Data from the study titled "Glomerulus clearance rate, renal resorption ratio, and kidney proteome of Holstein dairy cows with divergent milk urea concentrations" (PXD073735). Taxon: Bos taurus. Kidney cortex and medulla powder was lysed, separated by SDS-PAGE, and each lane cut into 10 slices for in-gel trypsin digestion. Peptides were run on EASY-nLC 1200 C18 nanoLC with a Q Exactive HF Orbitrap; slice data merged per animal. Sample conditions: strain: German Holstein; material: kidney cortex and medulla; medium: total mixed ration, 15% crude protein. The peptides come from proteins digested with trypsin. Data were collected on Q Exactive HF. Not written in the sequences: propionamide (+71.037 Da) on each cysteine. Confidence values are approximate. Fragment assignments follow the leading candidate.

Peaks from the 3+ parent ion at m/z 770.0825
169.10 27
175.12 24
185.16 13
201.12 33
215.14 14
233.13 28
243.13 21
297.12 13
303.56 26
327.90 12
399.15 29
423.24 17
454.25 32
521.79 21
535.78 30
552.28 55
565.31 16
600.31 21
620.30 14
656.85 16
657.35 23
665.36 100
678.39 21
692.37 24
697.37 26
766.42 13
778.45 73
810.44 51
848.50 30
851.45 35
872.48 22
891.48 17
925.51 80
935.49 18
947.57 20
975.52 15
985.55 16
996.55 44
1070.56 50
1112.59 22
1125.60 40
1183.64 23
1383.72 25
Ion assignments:
- y1, 175.12
- b2, 201.12
- internal LE-CO, 215.14
- internal LE, 243.13
- y3, 423.24
- b8++, 454.25
- b9++, 535.78
- y4, 552.28
- b11++, 656.85
- b11++ 13C, 657.35
- y5, 665.36
- b12++, 692.37
- b6, 697.37
- y6, 778.45
- b7, 810.44
- y7, 925.51
- y8, 996.55
- b9, 1070.56
- y9, 1125.60
- b10, 1183.64
- b12, 1383.72
Peptide call: LSDRPQLPYLEAFILETFR
Confidence in the match: very high, 99%
Mass error: -0.3 ppm
Share of listed intensity explained: 64%
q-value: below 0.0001
Protein: Cytochrome P450 1A (CYP1A1, F1MM10)
Position in protein: 363-381
Organism: Bos taurus
Neutral mass: 2307.226 Da
Stretches of unproven order: L1-S2, D3-Q6, T17-F18